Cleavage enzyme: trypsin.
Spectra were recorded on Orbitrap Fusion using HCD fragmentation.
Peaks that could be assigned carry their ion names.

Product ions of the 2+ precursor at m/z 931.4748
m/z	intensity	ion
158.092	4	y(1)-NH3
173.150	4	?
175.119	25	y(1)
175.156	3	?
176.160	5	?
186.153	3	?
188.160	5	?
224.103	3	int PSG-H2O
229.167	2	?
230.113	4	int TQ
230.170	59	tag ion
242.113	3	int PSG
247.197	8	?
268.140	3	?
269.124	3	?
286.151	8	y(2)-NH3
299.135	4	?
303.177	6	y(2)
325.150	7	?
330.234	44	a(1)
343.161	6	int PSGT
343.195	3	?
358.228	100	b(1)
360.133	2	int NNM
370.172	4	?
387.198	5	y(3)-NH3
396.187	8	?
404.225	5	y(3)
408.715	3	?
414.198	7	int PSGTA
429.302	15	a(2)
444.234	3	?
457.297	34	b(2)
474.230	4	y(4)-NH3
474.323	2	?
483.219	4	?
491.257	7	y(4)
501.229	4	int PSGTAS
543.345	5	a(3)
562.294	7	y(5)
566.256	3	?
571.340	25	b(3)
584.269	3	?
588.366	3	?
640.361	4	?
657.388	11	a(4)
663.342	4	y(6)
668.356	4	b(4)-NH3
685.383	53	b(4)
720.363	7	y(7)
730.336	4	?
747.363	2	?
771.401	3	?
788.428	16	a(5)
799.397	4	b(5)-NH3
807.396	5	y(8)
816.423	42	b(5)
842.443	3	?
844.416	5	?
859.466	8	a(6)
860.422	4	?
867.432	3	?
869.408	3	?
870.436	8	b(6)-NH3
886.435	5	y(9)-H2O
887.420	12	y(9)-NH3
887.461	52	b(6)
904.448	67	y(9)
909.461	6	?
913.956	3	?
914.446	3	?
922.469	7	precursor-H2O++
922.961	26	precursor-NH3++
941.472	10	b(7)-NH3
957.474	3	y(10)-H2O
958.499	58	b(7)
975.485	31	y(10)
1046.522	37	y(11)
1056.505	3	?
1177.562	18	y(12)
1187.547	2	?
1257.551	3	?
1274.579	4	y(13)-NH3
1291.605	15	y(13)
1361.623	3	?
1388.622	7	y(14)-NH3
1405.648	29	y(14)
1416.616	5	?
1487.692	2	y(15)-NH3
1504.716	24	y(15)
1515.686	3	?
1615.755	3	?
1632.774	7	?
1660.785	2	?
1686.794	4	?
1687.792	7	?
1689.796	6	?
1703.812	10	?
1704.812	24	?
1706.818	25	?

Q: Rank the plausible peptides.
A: [TMT6plex]-QVNNMAAPSGTASTQR (0.99)

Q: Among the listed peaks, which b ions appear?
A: b1, b2, b3, b4, b5, b6 and b7.

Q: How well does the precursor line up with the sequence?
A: Calculated m/z 931.4730 implies an error of +1.9 ppm.